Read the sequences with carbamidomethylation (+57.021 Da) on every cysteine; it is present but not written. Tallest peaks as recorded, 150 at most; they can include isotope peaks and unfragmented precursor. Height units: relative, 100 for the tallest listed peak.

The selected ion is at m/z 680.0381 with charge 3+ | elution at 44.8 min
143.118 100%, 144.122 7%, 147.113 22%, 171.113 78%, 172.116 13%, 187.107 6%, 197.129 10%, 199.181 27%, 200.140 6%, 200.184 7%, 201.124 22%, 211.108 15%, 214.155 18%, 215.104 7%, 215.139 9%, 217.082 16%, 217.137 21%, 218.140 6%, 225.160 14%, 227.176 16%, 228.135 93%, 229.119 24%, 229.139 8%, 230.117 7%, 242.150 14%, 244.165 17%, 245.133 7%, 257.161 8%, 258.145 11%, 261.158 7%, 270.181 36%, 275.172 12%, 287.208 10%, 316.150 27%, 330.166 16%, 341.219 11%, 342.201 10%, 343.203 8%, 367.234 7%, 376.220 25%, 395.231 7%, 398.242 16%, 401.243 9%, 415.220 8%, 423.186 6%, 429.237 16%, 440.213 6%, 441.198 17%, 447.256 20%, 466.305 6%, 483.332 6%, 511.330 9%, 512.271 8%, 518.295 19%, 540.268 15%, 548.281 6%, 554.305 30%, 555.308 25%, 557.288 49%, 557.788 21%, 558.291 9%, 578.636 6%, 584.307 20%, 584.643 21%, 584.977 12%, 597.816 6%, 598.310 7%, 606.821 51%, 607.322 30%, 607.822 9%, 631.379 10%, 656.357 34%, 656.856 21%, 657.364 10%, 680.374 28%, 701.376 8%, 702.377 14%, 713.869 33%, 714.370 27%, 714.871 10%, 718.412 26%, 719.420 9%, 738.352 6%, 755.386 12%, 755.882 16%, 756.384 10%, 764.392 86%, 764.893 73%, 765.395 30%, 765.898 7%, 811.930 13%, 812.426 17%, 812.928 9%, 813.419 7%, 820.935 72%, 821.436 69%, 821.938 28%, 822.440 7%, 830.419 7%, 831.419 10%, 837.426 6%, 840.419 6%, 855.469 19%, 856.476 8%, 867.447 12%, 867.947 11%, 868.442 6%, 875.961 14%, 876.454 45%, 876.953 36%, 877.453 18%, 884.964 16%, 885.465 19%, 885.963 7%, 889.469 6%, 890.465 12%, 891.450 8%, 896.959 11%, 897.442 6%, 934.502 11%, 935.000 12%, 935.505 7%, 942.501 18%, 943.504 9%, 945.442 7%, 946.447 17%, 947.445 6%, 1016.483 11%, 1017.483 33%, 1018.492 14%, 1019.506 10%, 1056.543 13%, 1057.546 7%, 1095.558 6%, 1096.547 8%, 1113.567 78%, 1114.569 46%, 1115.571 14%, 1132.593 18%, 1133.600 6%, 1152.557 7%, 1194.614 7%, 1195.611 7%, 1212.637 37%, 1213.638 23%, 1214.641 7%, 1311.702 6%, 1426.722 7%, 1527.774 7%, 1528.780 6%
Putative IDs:
- GIVQLTDVVGNSHSLAATQK (high, 99%)
Modified residues: none | Formula: C87H148N26O30 | Monoisotopic mass: 2037.0855 Da | Error: +3.4 ppm | Bonds covered: 18 of 19 | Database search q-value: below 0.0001 | Protein's organism: Photorhabdus laumondii | Measured neutral mass: 2037.092 Da | Stretches of unproven order: G1-I2
Identified fragments:
143.118	a2
228.135	int VQ
764.392	y15^2
1113.567	y11
171.113	b2
764.893	y15^2 M+1
820.935	y16^2
821.436	y16^2 M+1
606.821	y12^2
557.288	y11^2
1114.569	y11 M+1
876.454	y17-NH3^2
1212.637	y12
270.181	b3
876.953	y17-NH3^2 M+1
656.357	y13^2
713.869	y14^2
607.322	y12^2 M+1
765.395	y15^2 M+2
821.938	y16^2 M+2
316.150	int TDV
714.370	y14^2 M+1
718.412	y7
376.220	y3
1213.638	y12 M+1
147.113	y1
201.124	int SL
557.788	y11^2 M+1
656.856	y13^2 M+1
447.256	y4
518.295	y5
855.469	y8
885.465	y17^2 M+1
942.501	y9
877.453	y17-NH3^2 M+2
214.155	int QL-CO
812.426	y16-NH3^2
330.166	int LTD
217.082	int TD
398.242	b4
884.964	y17^2
755.882	y15-NH3^2
429.237	int LTDV
1115.571	y11 M+2
875.961	y17-H2O^2
242.150	int QL
1056.543	y10
811.930	y16-H2O^2
172.116	b2 M+1
275.172	y2
935.000	y18^2 M+1
755.386	y15-H2O^2
258.145	y2-NH3
341.219	int IVQ
934.502	y18^2
197.129	int LT-H2O
756.384	y15-NH3^2 M+1
714.871	y14^2 M+2
657.364	y13^2 M+2
631.379	y6
812.928	y16-NH3^2 M+1
215.139	int LT
607.822	y12^2 M+2
719.420	y7 M+1
943.504	y9 M+1
558.291	y11^2 M+2
511.330	b5
1096.547	y11-NH3
229.139	int VQ M+1
343.203	int QLT
257.161	y2-H2O
415.220	int TDVV
856.476	y8 M+1
1057.546	y10 M+1
230.117	int TQ
598.310	y12-NH3^2
765.898	y15^2 M+3
1214.641	y12 M+2
822.440	y16^2 M+3
1426.722	y14
813.419	y16-NH3^2 M+2
935.505	y18^2 M+2
1527.774	y15
1195.611	y12-NH3
215.104	int DV
885.963	y17^2 M+2
144.122	a2 M+1
1194.614	y12-H2O
187.107	int DV-CO
1311.702	y13
548.281	y11-H2O^2
1528.780	y15 M+1
597.816	y12-H2O^2
1095.558	y11-H2O
200.140	int VQ-CO
483.332	a5

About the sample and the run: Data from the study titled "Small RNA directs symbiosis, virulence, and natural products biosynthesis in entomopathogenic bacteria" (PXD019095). The analysed material came from Photorhabdus laumondii. Protease: trypsin. Spectrometer: Q Exactive.